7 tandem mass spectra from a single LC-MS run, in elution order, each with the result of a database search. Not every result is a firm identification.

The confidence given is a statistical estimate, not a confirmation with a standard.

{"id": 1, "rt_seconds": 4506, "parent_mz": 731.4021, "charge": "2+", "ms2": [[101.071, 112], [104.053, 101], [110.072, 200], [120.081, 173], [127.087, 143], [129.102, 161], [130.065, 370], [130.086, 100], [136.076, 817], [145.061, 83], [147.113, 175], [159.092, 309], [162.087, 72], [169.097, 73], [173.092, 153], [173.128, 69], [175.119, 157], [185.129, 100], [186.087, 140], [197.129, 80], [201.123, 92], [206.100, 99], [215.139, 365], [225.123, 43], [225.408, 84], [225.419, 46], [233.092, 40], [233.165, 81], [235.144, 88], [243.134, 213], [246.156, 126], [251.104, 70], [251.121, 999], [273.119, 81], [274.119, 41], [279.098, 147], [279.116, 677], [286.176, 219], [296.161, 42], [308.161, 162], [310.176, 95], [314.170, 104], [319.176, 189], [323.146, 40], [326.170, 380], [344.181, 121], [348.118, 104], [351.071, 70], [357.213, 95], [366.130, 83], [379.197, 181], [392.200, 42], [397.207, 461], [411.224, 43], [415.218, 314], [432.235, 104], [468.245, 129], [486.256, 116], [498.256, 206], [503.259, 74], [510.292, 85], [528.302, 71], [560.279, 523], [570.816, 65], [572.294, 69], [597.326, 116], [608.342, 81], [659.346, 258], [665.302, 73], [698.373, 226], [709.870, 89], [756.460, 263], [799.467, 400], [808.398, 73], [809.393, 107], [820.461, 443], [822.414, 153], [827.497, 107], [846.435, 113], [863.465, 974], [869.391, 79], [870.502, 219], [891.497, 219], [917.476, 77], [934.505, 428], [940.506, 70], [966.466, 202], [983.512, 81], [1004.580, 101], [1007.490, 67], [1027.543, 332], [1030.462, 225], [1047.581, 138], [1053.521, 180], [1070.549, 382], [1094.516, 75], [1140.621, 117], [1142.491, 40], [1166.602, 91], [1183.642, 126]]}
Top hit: EITALAPSTM[Oxidation]K[Carbamyl]IK (0.90)
Elemental formula: C63H112N16O21S
Measured neutral mass: 1460.790 Da
Fragment matches: 863.465 y7 | 397.207 b4-18 | 934.505 y8 | 799.467 y7-64 | 326.170 b3-18 | 215.139 a2 | 415.218 b4 | 870.502 y8-64 | 286.176 int(ITA) | 243.134 b2 | 147.113 y1 | 129.102 y1-18 | 1047.581 y9 | 344.181 b3 | 846.435 y7-17 | 432.235 y7^2+ | 104.053 Imm-M | 130.086 y1-17 | 357.213 int(TALA) | 510.292 b5-18 | 917.476 y8-17 | 528.302 b5 | 225.123 b2-18

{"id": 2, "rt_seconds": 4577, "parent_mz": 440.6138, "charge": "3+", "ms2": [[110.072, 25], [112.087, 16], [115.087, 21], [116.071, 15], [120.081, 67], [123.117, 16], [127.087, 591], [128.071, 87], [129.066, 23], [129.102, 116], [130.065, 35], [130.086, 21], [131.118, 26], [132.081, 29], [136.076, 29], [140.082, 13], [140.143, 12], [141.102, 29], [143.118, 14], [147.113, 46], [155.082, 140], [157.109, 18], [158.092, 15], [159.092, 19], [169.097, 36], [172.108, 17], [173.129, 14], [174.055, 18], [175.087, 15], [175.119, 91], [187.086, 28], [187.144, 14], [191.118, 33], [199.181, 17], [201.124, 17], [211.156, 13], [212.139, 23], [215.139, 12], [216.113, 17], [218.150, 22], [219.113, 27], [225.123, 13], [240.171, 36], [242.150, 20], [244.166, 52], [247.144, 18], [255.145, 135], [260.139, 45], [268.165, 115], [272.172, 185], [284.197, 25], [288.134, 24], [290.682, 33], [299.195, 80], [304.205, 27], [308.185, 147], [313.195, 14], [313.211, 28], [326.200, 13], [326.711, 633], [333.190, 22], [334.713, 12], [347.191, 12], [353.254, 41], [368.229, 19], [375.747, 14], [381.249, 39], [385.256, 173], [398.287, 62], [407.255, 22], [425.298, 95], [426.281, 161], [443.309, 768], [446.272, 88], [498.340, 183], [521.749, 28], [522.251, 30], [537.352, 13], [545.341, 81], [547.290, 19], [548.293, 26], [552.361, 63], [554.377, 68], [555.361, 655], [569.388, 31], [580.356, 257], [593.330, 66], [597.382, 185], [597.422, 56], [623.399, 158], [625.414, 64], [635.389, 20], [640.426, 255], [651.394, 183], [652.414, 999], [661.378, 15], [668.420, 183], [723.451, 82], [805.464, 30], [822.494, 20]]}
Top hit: RVGLK[Carbamyl]APGIIPR (0.90)
Elemental formula: C59H106N20O14
Protein match: ATP synthase F(1) complex subunit alpha, mitochondrial (ATP5F1A, P25705)
Measured neutral mass: 1318.820 Da
Fragment matches: 652.414 y6 | 555.361 y5 | 326.711 y6^2+ | 127.087 int(PG-28) | 580.356 b5-17 | 640.426 a6 | 272.172 y2 | 597.382 b5 | 498.340 y4 | 668.420 b6 | 651.394 b6-17 | 385.256 y3 | 426.281 b4 | 155.082 int(PG) | 255.145 y2-17 | 268.165 int(PGI) | 175.119 y1 | 723.451 y7 | 299.195 b5^2+ | 120.081 b2-17^2+ | 398.287 a4 | 381.249 int(PGII) | 169.097 int(AP) | 290.682 b5-17^2+ | 569.388 a5 | 805.464 b8-17 | 141.102 int(AP-28) | 284.197 int(GII) | 635.389 y6-17 | 822.494 b8 | 368.229 y3-17 | 157.109 y1-18 | 112.087 Imm-R-17 | 158.092 y1-17 | 313.195 b3 | 326.200 b6-17^2+ | 334.713 b6^2+

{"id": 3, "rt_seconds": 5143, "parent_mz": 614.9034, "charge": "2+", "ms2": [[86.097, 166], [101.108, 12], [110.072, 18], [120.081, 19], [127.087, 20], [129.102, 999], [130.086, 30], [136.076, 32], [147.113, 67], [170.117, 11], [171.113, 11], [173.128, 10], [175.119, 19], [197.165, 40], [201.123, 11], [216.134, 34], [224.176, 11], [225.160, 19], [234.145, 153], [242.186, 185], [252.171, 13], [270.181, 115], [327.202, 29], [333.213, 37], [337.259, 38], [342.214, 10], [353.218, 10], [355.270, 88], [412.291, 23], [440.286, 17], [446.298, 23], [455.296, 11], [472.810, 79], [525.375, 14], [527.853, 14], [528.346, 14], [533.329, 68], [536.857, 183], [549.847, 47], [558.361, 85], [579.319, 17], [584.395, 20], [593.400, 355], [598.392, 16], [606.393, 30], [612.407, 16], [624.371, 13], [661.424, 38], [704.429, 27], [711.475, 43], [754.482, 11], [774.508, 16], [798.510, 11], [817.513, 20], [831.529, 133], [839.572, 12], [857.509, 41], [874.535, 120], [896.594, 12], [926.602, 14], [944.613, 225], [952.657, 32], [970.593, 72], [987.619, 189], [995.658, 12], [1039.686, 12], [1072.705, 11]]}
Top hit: IKLGLK[Carbamyl]SLVSK (0.45) or IKLGIK[Carbamyl]SLVSK (0.45)
Leucine and isoleucine cannot be told apart here.
Measured neutral mass: 1227.792 Da
Fragment matches (best match): 129.102 y1-18 | 987.619 y9 | 242.186 b2 | 86.097 Imm-L/I | 234.145 y2 | 874.535 y8 | 355.270 b3 | 558.361 y10^2+ | 970.593 y9-17 | 533.329 y5 | 147.113 y1 | 549.847 y10-17^2+ | 857.509 y8-17 | 337.259 b3-18 | 333.213 y3 | 216.134 y2-18 | 606.393 p-17^2+ | 130.086 y1-17 | 704.429 y6 | 412.291 b4 | 446.298 y4 | 817.513 y7 | 225.160 b2-17 | 440.286 b8-17^2+ | 525.375 b5 | 995.658 b9 | 101.108 Imm-K | 896.594 b8 | 224.176 b2-18 | 455.296 int(LGLK[Carbamyl]) | 342.214 int(GLK[Carbamyl])

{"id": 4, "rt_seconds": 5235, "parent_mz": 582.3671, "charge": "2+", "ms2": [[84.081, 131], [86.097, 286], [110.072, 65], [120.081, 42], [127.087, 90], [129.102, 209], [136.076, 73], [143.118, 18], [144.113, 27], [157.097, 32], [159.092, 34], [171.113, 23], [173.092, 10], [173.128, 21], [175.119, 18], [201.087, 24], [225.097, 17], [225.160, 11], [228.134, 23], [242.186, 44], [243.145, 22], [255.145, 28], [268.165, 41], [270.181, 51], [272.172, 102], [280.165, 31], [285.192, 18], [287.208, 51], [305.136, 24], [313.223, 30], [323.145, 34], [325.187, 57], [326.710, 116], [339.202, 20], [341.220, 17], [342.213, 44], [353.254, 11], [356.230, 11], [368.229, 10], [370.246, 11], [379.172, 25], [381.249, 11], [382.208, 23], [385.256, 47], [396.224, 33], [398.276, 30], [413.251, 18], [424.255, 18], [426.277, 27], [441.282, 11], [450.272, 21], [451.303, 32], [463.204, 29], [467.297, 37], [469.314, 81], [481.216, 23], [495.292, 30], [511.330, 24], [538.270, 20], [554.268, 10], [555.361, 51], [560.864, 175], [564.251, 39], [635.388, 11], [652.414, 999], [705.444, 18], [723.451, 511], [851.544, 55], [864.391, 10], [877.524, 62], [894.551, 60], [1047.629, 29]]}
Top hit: VGLK[Carbamyl]APGIIPR (0.90)
Elemental formula: C53H94N16O13
Protein match: ATP synthase F(1) complex subunit alpha, mitochondrial (ATP5F1A, P25705)
Measured neutral mass: 1162.720 Da
Fragment matches: 652.414 y6 | 723.451 y7 | 86.097 Imm-L/I | 129.102 a2 | 326.710 y6^2+ | 272.172 y2 | 877.524 y8-17 | 894.551 y8 | 325.187 b7-17^2+ | 270.181 b3 | 555.361 y5 | 385.256 y3 | 242.186 a3 | 342.213 int(GLK[Carbamyl]) | 268.165 int(PGI) | 157.097 b2 | 495.292 b5-17 | 1047.629 y10-17 | 255.145 y2-17 | 171.113 int(GL) | 243.145 int(K[Carbamyl]A) | 339.202 int(APGI) | 143.118 int(GL-28) | 413.251 int(GLK[Carbamyl]A) | 285.192 int(LK[Carbamyl]) | 175.119 y1 | 424.255 b4-17 | 381.249 int(PGII) | 356.230 int(LK[Carbamyl]A) | 441.282 b4 | 635.388 y6-17 | 368.229 y3-17

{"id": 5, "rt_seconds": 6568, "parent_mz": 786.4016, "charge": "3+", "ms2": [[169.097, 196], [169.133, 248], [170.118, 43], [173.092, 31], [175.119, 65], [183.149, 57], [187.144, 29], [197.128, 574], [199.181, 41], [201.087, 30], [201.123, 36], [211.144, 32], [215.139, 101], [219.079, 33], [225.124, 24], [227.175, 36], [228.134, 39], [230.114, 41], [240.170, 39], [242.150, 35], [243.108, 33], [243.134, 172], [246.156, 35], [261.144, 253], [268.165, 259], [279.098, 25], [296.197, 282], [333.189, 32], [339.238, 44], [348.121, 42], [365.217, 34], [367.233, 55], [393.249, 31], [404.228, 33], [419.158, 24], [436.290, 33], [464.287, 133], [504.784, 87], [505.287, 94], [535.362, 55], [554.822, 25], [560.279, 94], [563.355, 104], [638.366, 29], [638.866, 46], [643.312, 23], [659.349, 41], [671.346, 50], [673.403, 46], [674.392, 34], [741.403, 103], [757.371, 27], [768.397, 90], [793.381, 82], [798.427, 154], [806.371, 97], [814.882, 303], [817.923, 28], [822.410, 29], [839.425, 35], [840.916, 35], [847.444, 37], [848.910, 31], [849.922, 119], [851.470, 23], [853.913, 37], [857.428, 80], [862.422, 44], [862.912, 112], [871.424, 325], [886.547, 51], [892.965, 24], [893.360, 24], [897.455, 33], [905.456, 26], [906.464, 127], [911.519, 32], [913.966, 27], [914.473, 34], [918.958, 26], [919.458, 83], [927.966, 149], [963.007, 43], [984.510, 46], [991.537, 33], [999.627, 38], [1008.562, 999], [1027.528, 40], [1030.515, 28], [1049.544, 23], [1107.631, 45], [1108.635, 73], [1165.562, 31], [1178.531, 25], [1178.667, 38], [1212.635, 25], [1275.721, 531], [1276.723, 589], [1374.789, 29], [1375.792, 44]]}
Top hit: K[Carbamyl]VHVTKDM[Oxidation]TLEGDDLILEIE (0.25) or KVHVTK[Carbamyl]DM[Oxidation]TLEGDDLILEIE (0.15)
Positional isomers that this scan does not fully resolve.
Measured neutral mass: 2356.183 Da
Fragment matches (best match): 871.424 b15^2+ | 814.882 b14^2+ | 261.144 y2 | 243.134 y2-18 | 927.966 b16^2+ | 862.912 b15-17^2+ | 806.371 b14-17^2+ | 919.458 b16-17^2+ | 671.346 b11^2+ | 984.510 b17^2+ | 862.422 b15-18^2+ | 757.371 b13^2+ | 918.958 b16-18^2+ | 1212.635 b10 | 851.470 b7

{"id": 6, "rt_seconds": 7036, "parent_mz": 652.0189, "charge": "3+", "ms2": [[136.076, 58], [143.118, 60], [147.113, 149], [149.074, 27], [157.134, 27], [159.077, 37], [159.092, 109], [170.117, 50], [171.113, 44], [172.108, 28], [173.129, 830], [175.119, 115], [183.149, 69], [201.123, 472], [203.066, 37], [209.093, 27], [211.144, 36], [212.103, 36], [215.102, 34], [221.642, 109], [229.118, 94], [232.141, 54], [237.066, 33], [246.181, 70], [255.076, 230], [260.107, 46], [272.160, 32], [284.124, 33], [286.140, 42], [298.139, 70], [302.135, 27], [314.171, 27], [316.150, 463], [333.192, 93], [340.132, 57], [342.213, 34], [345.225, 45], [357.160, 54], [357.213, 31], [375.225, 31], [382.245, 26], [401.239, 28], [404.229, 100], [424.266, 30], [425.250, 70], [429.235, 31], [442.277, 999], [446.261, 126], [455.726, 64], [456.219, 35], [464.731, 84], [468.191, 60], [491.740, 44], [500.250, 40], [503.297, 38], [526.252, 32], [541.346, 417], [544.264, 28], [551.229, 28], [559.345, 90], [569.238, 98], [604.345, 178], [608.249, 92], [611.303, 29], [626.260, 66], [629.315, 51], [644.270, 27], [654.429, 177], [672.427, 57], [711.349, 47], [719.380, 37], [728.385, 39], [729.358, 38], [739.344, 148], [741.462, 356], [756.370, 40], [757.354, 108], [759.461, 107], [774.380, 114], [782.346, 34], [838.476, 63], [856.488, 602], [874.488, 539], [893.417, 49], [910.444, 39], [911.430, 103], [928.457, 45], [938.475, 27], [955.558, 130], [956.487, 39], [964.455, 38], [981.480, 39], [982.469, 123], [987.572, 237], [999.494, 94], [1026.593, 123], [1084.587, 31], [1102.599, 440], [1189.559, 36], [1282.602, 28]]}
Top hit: unidentified
Measured neutral mass: 1953.035 Da

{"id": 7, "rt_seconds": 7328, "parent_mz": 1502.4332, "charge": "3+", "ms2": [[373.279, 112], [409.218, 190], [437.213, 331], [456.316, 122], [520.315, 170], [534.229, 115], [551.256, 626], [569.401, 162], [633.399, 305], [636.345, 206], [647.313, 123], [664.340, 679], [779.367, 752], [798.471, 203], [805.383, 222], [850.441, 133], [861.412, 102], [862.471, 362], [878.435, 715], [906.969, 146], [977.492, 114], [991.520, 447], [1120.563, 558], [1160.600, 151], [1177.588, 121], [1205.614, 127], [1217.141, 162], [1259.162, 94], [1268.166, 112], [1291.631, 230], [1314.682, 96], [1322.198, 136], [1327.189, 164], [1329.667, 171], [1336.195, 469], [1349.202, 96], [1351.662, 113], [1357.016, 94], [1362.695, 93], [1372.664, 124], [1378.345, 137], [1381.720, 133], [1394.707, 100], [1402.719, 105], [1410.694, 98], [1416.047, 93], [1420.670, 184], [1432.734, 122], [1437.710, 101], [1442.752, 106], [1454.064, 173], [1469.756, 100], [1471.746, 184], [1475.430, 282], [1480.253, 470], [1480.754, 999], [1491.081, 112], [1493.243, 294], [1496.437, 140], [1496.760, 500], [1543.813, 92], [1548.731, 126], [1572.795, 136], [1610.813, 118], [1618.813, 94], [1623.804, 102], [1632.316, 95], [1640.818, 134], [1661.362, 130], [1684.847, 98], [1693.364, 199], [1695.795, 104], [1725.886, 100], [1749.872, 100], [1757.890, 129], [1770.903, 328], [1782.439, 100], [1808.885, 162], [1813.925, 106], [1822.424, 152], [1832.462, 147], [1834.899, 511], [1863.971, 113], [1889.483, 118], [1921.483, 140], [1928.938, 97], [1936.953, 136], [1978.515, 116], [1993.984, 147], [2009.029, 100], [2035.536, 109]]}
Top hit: LGEHNIDVLEGNEQFINAAK[Methyl]IITHPNFNGNTLDNDIM[Oxidation]LIK (0.85)
Elemental formula: C198H314N54O64S
Protein match: Trypsin (P00761)
Measured neutral mass: 4504.278 Da
Fragment matches: 779.367 b7 | 878.435 b8 | 664.340 b6 | 551.256 b5 | 1120.563 b10 | 1834.899 y16 | 1496.760 p-17^3+ | 1336.195 b24^2+ | 991.520 b9 | 862.471 y7 | 437.213 b4 | 1770.903 y16-64 | 633.399 y5 | 1291.631 b12 | 636.345 a6 | 798.471 y7-64 | 1693.364 y30^2+ | 409.218 a4 | 1420.670 b13 | 520.315 y4 | 1327.189 b24-18^2+ | 569.401 y5-64 | 1808.885 b16 | 1217.141 b22^2+ | 1822.424 b33^2+ | 1160.600 b21^2+ | 1993.984 b18 | 1496.437 p-18^3+ | 1921.483 y34^2+ | 1936.953 b35^2+ | 850.441 a8 | 1661.362 y30-64^2+ | 1757.890 y31^2+ | 1548.731 b14 | 647.313 b6-17 | 1432.734 b26-18^2+ | 456.316 y4-64 | 1177.588 b11 | 1889.483 y34-64^2+ | 534.229 b5-17 | 977.492 y8 | 1863.971 y33^2+ | 373.279 y3 | 1402.719 y37^3+ | 1695.795 b15 | 1623.804 y14 | 861.412 b8-17 | 1725.886 y31-64^2+ | 1684.847 y30-17^2+ | 1349.202 y24^2+ | 1259.162 b23-17^2+ | 1362.695 y12

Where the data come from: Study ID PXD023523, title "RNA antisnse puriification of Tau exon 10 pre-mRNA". Origin (species): Homo sapiens. Experimental condition: strain: SH-SY5Y; material: cells; genotype: stably expressing Tau minigene; treatment: Tau minigene pre-mRNA probe pull-down; extract: RNA antisense purification after UV crosslinking. Digestion protease: trypsin. MS2 spectra: HCD, acquired on Q Exactive HF.